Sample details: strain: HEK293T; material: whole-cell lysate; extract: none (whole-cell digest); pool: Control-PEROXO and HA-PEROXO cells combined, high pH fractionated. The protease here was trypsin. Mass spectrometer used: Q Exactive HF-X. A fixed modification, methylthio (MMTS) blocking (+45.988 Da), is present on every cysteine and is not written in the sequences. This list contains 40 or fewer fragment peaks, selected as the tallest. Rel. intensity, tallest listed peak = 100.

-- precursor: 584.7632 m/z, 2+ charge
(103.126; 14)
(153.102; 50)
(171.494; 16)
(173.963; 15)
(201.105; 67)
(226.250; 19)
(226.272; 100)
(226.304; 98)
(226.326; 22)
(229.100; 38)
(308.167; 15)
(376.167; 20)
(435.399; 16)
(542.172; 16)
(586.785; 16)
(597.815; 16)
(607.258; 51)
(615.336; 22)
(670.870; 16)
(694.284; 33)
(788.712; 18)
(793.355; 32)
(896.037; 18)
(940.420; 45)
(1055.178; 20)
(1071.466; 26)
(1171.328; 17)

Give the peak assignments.
201.105 → a2
229.100 → b2
376.167 → b3
607.258 → y5
694.284 → y6
793.355 → y7
940.420 → y8
1071.466 → y9

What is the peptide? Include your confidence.
PMFVSPCVDK
Reliability: very high, 99%

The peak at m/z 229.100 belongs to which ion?
At m/z 229.100 the ion is b2, which denotes the first 2 residues (PM), charge 1+.

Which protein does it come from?
Spliceosome associated factor 3, U4/U6 recycling protein (SART3, Q15020), residues 774 to 783.